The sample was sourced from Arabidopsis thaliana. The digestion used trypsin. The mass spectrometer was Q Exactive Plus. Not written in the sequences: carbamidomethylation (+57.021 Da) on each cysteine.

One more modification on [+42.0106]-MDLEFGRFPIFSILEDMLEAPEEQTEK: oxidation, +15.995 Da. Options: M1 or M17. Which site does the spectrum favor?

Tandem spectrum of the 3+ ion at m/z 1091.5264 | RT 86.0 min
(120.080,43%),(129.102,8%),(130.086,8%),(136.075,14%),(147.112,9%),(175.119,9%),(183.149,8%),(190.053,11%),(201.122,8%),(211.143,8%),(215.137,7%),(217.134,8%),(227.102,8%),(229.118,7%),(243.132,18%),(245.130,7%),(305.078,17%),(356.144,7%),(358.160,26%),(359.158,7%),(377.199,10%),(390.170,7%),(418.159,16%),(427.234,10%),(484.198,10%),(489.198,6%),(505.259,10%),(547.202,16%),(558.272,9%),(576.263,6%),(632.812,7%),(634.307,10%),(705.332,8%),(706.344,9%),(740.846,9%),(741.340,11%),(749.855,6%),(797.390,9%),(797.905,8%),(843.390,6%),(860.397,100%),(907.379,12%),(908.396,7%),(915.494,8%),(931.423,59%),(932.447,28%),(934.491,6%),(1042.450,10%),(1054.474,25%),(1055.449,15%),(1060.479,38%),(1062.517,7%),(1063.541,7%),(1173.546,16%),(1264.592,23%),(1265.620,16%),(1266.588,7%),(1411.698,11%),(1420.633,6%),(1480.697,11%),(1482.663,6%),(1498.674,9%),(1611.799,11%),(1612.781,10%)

The modification must be on M1, not on M17, to fit b2 at 305.078, b8 at 1054.474 and b10 at 1264.592. The modification lies on M1, hence [+42.0106]-M[+15.9949]DLEFGRFPIFSILEDMLEAPEEQTEK.

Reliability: 99%
Fragment annotation: 147.11 y1, 377.20 y3, 505.26 y4, 634.31 y5, 860.40 y7, 931.42 y8, 1060.48 y9, 1173.55 y10, 190.05 b1, 305.08 b2, 418.16 b3, 547.20 b4, 1054.47 b8, 576.26 b9(2+), 1264.59 b10, 632.81 b10(2+), 1411.70 b11, 706.34 b11(2+), 1498.67 b12, 749.86 b12(2+), 1611.80 b13, 129.10 y1-H2O, 130.09 y1-NH3, 1042.45 y9-H2O, 1480.70 b12-H2O, 740.85 b12-H2O(2+), 741.34 b12-NH3(2+), 797.39 b13-H2O(2+), 390.17 a3, 183.15 internal PI-CO, 201.12 internal SI, 211.14 internal PI, 215.14 internal LE-CO, 217.13 internal ML-CO, 227.10 internal PE, 229.12 internal DL, 243.13 internal LE, 245.13 internal ML, 356.14 internal PEE, 358.16 internal DLE, 489.20 internal LEDM, 120.08 immonium F